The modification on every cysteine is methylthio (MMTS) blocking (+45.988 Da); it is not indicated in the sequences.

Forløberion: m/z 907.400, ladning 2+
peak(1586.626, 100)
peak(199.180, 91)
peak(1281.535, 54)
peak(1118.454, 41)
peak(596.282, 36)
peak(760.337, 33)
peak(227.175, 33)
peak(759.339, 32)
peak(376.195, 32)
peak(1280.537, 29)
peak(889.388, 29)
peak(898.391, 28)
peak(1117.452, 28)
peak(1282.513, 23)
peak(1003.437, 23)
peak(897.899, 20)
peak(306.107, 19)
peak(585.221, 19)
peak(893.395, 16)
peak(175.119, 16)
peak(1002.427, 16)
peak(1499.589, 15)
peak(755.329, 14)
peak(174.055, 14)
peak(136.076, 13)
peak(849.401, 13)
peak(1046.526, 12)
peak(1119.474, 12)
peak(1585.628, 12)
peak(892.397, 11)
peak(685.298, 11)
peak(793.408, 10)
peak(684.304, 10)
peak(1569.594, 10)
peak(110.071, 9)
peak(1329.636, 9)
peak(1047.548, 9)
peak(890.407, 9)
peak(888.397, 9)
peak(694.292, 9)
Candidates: {"FISWYDNEYGYSNR": 0.99}
PTMs: none
Elemental formula: C84H108N20O26
Bonds covered: 8 of 13
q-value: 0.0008
Measured neutral mass: 1812.785 Da
Assignments:
peak(1586.626, 100) (unknown)
peak(199.180, 91) (unknown)
peak(1281.535, 54) (unknown)
peak(1118.454, 41) (unknown)
peak(596.282, 36) (y5+)
peak(760.337, 33) (unknown)
peak(227.175, 33) (unknown)
peak(759.339, 32) (y6+)
peak(376.195, 32) (y3+)
peak(1280.537, 29) (y10+)
peak(889.388, 29) (unknown)
peak(898.391, 28) (precursor-H2O++)
peak(1117.452, 28) (y9+)
peak(1282.513, 23) (unknown)
peak(1003.437, 23) (unknown)
peak(897.899, 20) (unknown)
peak(306.107, 19) (unknown)
peak(585.221, 19) (unknown)
peak(893.395, 16) (unknown)
peak(175.119, 16) (y1+)
peak(1002.427, 16) (y8+)
peak(1499.589, 15) (unknown)
peak(755.329, 14) (unknown)
peak(174.055, 14) (unknown)
peak(136.076, 13) (imm Y)
peak(849.401, 13) (unknown)
peak(1046.526, 12) (unknown)
peak(1119.474, 12) (unknown)
peak(1585.628, 12) (unknown)
peak(892.397, 11) (unknown)
peak(685.298, 11) (unknown)
peak(793.408, 10) (unknown)
peak(684.304, 10) (unknown)
peak(1569.594, 10) (unknown)
peak(110.071, 9) (unknown)
peak(1329.636, 9) (unknown)
peak(1047.548, 9) (unknown)
peak(890.407, 9) (unknown)
peak(888.397, 9) (y7+)
peak(694.292, 9) (unknown)

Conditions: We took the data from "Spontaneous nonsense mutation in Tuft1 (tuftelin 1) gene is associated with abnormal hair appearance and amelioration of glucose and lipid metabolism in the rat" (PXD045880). Sample organism: Rattus norvegicus. Experimental condition: strain: BXH6 recombinant inbred; material: liver; genotype: wild type. Digestion protease: trypsin. The mass spectrometer used was Orbitrap Exploris 480, with HCD as the fragmentation method.